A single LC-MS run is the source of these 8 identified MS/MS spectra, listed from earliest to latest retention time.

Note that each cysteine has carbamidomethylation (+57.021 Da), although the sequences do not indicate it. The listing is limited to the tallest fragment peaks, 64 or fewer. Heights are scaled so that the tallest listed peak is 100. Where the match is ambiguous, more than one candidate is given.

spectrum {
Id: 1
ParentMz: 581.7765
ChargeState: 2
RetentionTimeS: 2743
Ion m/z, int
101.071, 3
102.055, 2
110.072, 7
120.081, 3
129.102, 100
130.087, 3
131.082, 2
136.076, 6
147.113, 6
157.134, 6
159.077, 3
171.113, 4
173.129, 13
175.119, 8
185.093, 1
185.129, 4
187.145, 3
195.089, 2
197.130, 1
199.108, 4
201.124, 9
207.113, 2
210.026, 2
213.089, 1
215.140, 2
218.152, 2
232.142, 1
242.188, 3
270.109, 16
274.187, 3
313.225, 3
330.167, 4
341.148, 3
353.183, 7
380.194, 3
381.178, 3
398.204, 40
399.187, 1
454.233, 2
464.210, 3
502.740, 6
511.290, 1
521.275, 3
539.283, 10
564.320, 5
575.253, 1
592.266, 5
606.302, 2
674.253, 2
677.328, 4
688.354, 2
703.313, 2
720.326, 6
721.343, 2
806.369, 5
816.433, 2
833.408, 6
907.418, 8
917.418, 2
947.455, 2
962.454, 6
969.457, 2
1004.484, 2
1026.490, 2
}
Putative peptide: ASPTEACDLAK (good, 90%)
Monoisotopic mass: 1161.5336 Da
Mass error: +4.2 ppm
Protein: 14-3-3 domain-containing protein (DPMN_119747, A0A9D4JMZ0)
Protein positions: 188-198
Order not shown by the fragments: A1-S2, C7-L9
Peak labels: 102.055 -> Imm-E, 129.102 -> y1-H2O+, 130.087 -> y1-NH3+, 131.082 -> a2+, 147.113 -> y1+, 159.077 -> b2+, 201.124 -> y2-NH3+, 218.152 -> y2+, 313.225 -> y3-H2O+, 330.167 -> y6-H2O++, 502.740 -> y9++, 606.302 -> y5+, 677.328 -> y6+, 806.369 -> y7+, 907.418 -> y8+, 1004.484 -> y9+

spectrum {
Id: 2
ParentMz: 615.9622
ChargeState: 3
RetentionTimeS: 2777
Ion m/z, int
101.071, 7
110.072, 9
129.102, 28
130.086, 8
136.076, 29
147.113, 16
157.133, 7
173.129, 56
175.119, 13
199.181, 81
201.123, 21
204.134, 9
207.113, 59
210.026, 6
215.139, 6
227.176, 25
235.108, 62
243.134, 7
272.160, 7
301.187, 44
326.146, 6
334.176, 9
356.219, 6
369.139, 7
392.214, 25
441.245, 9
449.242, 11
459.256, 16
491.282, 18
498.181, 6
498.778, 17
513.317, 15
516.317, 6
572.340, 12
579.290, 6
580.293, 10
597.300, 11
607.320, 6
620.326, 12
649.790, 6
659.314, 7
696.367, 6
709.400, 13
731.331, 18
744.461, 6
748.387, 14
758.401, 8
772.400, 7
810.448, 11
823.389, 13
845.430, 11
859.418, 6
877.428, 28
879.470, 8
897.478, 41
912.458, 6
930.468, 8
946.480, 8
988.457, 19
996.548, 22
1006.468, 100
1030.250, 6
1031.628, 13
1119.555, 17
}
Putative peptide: TVAIYSEQDKMHMHR (good, 90%)
Monoisotopic mass: 1844.8662 Da
Mass error: -0.8 ppm
Protein: Pyruvate carboxylase (DPMN_097245, A0A9D4LCL5)
Protein positions: 82-96
Order not shown by the fragments: T1-V2, S6-H14
Peak labels: 101.071 -> Imm-Q, 110.072 -> Imm-H, 136.076 -> Imm-Y, 173.129 -> a2+, 175.119 -> y1+, 201.123 -> b2+, 272.160 -> b3+, 649.790 -> y10++, 731.331 -> y11++, 823.389 -> y13++
Further peaks fit a co-eluting peptide: AYVSTHIGTPGK, charge 2, m/z 615.83; its peaks: 147.113 -> y1+, 204.134 -> y2+, 235.108 -> b2+, 301.187 -> y3+, 334.176 -> b3+, 459.256 -> y5+, 572.340 -> y6+, 659.314 -> b6+, 709.400 -> y7+, 772.400 -> b7+, 810.448 -> y8+, 897.478 -> y9+, 930.468 -> b9+, 996.548 -> y10+

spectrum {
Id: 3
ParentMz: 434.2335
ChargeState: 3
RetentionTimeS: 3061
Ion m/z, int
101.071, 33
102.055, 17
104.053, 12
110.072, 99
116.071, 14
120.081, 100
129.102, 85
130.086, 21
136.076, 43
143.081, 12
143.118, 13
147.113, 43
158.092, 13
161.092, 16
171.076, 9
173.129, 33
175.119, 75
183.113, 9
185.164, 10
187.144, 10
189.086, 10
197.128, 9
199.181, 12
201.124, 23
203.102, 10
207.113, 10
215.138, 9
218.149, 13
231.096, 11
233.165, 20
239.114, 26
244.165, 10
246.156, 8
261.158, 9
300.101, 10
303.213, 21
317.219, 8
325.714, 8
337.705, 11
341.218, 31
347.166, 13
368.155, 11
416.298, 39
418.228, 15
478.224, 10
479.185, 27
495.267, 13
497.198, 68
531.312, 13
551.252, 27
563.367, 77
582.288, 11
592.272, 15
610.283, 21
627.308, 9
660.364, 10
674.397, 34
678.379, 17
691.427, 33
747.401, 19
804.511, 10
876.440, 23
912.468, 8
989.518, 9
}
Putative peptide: HTEEIQFLKR (good, 90%)
Monoisotopic mass: 1299.6935 Da
Mass error: -11.4 ppm
Protein: 33 kDa inner dynein arm light chain, axonemal (DPMN_072031, A0A9D3Z8W8)
Protein positions: 231-240
Order not shown by the fragments: H1-T2
Peak labels: 101.071 -> Imm-Q, 102.055 -> Imm-E, 110.072 -> Imm-H, 120.081 -> Imm-F, 158.092 -> y1-NH3+, 175.119 -> y1+, 203.102 -> int TE-CO, 231.096 -> int TE, 233.165 -> int FL-CO, 239.114 -> b2+, 261.158 -> int FL, 303.213 -> y2+, 337.705 -> y5-NH3++, 368.155 -> b3+, 416.298 -> y3+, 479.185 -> b4-H2O+, 497.198 -> b4+, 563.367 -> y4+, 582.288 -> a5+, 592.272 -> b5-H2O+, 610.283 -> b5+, 674.397 -> y5-NH3+, 691.427 -> y5+, 804.511 -> y6+

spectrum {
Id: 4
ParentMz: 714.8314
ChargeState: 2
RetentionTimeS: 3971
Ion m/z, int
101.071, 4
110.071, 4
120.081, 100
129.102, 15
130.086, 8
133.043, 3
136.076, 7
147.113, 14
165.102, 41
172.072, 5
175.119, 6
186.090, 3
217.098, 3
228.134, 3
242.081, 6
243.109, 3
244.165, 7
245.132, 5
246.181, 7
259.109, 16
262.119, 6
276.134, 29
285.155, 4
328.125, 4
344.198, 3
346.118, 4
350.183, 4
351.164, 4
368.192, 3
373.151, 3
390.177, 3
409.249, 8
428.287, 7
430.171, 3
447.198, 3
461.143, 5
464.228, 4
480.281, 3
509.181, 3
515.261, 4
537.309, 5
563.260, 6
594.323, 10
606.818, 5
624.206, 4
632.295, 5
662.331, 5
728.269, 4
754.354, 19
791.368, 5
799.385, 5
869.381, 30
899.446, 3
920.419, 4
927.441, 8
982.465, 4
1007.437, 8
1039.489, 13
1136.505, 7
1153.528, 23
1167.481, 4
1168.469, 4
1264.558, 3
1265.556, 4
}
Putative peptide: FQNGIDCGGAYVK (firm, 99%)
Monoisotopic mass: 1427.6503 Da
Mass error: -1.5 ppm
Order not shown by the fragments: F1-Q2
Peak labels: 101.071 -> Imm-Q, 120.081 -> Imm-F, 129.102 -> y1-H2O+, 130.086 -> y1-NH3+, 133.043 -> Imm-C(cam), 136.076 -> Imm-Y, 147.113 -> y1+, 172.072 -> int NG, 243.109 -> int QN, 246.181 -> y2+, 259.109 -> b2-NH3+, 276.134 -> b2+, 285.155 -> int NGI, 346.118 -> int CGGA, 373.151 -> b3-NH3+, 390.177 -> b3+, 409.249 -> y3+, 430.171 -> b4-NH3+, 447.198 -> b4+, 480.281 -> y4+, 594.323 -> y6+, 632.295 -> y12-H2O++, 754.354 -> y7+, 869.381 -> y8+, 982.465 -> y9+, 1039.489 -> y10+, 1136.505 -> y11-NH3+, 1153.528 -> y11+

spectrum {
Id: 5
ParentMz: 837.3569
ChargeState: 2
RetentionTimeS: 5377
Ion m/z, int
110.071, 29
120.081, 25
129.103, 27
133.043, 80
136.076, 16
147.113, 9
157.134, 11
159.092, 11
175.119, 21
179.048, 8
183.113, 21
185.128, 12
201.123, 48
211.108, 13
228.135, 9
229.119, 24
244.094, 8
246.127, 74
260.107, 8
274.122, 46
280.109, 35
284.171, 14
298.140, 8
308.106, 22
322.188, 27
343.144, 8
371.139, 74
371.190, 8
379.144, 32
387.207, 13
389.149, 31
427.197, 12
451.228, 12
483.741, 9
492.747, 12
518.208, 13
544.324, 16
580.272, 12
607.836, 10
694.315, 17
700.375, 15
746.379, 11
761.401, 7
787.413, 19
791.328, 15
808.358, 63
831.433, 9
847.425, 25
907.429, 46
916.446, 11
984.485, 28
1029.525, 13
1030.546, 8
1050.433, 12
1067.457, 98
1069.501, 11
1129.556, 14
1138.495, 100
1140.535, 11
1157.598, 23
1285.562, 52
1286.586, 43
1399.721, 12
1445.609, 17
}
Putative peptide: EVCFACVNNEEFR (firm, 99%)
Monoisotopic mass: 1672.6974 Da
Mass error: +1.1 ppm
Protein: Clathrin heavy chain (DPMN_010657, A0A9D4N2J7)
Protein positions: 557-569
Order not shown by the fragments: E1-V2
Peak labels: 120.081 -> Imm-F, 133.043 -> Imm-C(cam), 175.119 -> y1+, 201.123 -> a2+, 211.108 -> b2-H2O+, 229.119 -> b2+, 244.094 -> int NE, 260.107 -> int VC, 280.109 -> int CF-CO, 308.106 -> int CF, 322.188 -> y2+, 371.139 -> b3-H2O+, 379.144 -> int CFA, 389.149 -> b3+, 451.228 -> y3+, 518.208 -> b4-H2O+, 580.272 -> y4+, 694.315 -> y5+, 791.328 -> y6-NH3+, 808.358 -> y6+, 907.429 -> y7+, 1050.433 -> y8-NH3+, 1067.457 -> y8+, 1138.495 -> y9+, 1285.562 -> y10+

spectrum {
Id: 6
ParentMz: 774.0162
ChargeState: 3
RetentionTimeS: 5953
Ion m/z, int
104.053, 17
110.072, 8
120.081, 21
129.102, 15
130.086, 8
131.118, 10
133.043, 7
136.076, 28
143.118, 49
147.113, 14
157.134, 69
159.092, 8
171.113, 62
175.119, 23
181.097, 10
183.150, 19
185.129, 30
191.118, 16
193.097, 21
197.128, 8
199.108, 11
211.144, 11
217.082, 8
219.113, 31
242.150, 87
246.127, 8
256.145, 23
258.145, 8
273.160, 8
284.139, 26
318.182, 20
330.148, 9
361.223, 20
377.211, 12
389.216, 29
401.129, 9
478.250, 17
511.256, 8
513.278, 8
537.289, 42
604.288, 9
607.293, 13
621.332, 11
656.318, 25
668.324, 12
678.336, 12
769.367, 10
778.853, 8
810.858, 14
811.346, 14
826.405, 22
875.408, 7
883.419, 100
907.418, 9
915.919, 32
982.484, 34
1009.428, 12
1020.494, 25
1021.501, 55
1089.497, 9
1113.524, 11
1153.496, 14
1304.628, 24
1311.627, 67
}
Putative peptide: ALGYDTDCIPTMVGGTMPQHR (good, 90%)
Monoisotopic mass: 2319.0446 Da
Mass error: -7.7 ppm
Protein: hydroxyacid-oxoacid transhydrogenase (DPMN_072414, A0A9D3Z8I2)
Protein positions: 421-441
Order not shown by the fragments: A1-L2, Y4-I9, P10-T11, P18-H20
Peak labels: 104.053 -> Imm-M, 110.072 -> Imm-H, 133.043 -> Imm-C(cam), 136.076 -> Imm-Y, 143.118 -> int LG-CO, 157.134 -> a2+, 171.113 -> int LG, 175.119 -> y1+, 181.097 -> int PT-H2O, 183.150 -> int IP-CO, 185.129 -> b2+, 199.108 -> int PT, 211.144 -> int IP, 217.082 -> int DT, 242.150 -> b3+, 330.148 -> int PTM, 537.289 -> y4+, 656.318 -> y12++, 668.324 -> y5+, 769.367 -> y6+, 826.405 -> y7+, 883.419 -> y8+, 982.484 -> y9+, 1009.428 -> b9+, 1113.524 -> y10+, 1311.627 -> y12+

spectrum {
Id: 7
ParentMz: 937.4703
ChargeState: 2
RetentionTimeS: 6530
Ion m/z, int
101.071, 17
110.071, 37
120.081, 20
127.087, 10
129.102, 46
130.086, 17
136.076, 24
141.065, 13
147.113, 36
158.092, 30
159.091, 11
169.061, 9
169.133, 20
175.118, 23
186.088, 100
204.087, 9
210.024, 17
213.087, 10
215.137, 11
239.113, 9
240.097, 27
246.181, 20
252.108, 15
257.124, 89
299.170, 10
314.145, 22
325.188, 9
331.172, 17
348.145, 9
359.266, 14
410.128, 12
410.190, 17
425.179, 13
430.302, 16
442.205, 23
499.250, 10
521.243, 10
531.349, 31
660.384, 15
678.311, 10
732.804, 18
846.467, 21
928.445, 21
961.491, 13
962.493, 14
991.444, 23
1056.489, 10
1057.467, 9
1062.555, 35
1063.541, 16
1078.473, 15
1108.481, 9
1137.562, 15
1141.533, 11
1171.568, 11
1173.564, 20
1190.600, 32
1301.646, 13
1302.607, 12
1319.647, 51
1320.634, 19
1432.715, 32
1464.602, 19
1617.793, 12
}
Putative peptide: NAAGQLEQTDWETALVK (firm, 99%)
Monoisotopic mass: 1872.9218 Da
Mass error: +2.3 ppm
Order not shown by the fragments: N1-A2
Peak labels: 101.071 -> Imm-Q, 129.102 -> y1-H2O+, 130.086 -> y1-NH3+, 147.113 -> y1+, 158.092 -> a2+, 159.091 -> Imm-W, 169.061 -> b2-NH3+, 186.088 -> b2+, 239.113 -> b3-H2O+, 240.097 -> b3-NH3+, 246.181 -> y2+, 257.124 -> b3+, 299.170 -> int GQL, 314.145 -> b4+, 359.266 -> y3+, 425.179 -> b5-NH3+, 430.302 -> y4+, 442.205 -> b5+, 499.250 -> int QLEQ, 531.349 -> y5+, 660.384 -> y6+, 846.467 -> y7+, 928.445 -> precursor-H2O++, 961.491 -> y8+, 962.493 -> y8+ M+1, 1062.555 -> y9+, 1173.564 -> y10-NH3+, 1190.600 -> y10+, 1301.646 -> y11-H2O+, 1302.607 -> y11-NH3+, 1319.647 -> y11+, 1432.715 -> y12+, 1617.793 -> y14+

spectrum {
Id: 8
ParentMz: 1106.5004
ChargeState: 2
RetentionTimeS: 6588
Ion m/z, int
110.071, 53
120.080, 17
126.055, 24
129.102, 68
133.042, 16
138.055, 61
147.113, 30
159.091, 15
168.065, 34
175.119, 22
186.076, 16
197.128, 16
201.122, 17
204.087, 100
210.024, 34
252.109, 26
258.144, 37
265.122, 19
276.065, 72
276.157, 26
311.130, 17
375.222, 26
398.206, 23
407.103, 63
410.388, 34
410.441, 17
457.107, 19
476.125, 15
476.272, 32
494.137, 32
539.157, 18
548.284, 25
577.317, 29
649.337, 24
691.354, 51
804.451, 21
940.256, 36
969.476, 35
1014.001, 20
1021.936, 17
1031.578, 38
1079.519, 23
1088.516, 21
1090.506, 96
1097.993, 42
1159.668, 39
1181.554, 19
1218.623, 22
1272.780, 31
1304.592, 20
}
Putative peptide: CDMSSEDDIKNLINTTVEK (good, 90%)
Monoisotopic mass: 2211.0035 Da
Mass error: -7.8 ppm
Order not shown by the fragments: C1-D2, S5-D8, N11-L12
Peak labels: 129.102 -> y1-H2O+, 133.042 -> a1+, 147.113 -> y1+, 258.144 -> y2-H2O+, 276.065 -> b2+, 276.157 -> y2+, 375.222 -> y3+, 407.103 -> b3+, 476.125 -> b4-H2O+, 476.272 -> y4+, 494.137 -> b4+, 577.317 -> y5+, 691.354 -> y6+, 804.451 -> y7+, 940.256 -> b8+, 1031.578 -> y9+, 1097.993 -> precursor-NH3++, 1159.668 -> y10+

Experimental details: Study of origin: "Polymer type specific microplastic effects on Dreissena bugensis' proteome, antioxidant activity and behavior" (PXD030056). Organism: Dreissena rostriformis bugensis. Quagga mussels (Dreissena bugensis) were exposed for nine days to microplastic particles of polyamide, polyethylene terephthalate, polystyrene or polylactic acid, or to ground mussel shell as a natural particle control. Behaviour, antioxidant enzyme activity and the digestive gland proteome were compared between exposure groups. Digestive gland lysed in urea/thiourea/CHAPS buffer, sonicated, reduced, alkylated and trypsin-digested in solution; nano-LC on PepMap C18 (50 cm) with 170 min gradient; Q Exactive HF-X data-dependent acquisition, top 15. Sample conditions: material: digestive gland. Peptides were generated by digestion with trypsin. For these measurements the instrument was Q Exactive HF-X.